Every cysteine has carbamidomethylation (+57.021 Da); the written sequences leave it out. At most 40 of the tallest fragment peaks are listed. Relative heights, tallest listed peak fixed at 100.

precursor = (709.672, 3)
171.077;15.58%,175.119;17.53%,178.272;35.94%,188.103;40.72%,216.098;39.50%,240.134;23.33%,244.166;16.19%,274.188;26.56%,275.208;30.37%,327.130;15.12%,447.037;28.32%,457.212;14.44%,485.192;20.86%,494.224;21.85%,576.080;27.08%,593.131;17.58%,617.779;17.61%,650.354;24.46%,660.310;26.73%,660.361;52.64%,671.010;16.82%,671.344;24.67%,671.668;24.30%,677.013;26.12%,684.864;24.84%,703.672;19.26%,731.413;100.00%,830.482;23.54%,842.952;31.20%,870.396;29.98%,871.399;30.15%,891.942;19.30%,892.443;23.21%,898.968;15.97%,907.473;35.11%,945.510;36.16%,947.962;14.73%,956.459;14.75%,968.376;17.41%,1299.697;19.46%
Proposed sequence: none found
Neutral mass: 2125.994 Da

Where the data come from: The study's record names Saccharomyces cerevisiae and Homo sapiens. Conditions of this sample: extract: phosphopeptides (Fe(III)-IMAC enrichment). Data were collected on Orbitrap Fusion Lumos.